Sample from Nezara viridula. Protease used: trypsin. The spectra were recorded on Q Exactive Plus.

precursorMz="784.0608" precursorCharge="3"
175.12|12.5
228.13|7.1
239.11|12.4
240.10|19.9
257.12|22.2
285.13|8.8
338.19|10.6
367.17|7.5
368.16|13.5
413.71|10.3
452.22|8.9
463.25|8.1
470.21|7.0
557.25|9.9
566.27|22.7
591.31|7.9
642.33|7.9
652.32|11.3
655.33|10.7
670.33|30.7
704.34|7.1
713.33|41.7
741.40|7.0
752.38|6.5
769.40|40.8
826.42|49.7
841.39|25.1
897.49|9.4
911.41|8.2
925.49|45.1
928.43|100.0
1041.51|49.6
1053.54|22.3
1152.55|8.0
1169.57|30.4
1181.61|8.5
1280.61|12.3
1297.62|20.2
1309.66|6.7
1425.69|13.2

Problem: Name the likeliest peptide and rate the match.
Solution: HFANSLVGVQQQLSQFNNYR (99%)

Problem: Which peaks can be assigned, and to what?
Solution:
- y1, 175.12
- int VQ, 228.13
- int QQ, 257.12
- y2, 338.19
- b8^2+, 413.71
- y3, 452.22
- b9^2+, 463.25
- b4, 470.21
- b5, 557.25
- y4, 566.27
- b11^2+, 591.31
- a6, 642.33
- b6-H2O, 652.32
- b12^2+, 655.33
- b6, 670.33
- y11-H2O^2+, 704.34
- y5, 713.33
- a7, 741.40
- b7-NH3, 752.38
- b7, 769.40
- b8, 826.42
- y6, 841.39
- a9, 897.49
- y7-NH3, 911.41
- b9, 925.49
- y7, 928.43
- y8, 1041.51
- b10, 1053.54
- y9-NH3, 1152.55
- y9, 1169.57
- b11, 1181.61
- y10-NH3, 1280.61
- y10, 1297.62
- b12, 1309.66
- y11, 1425.69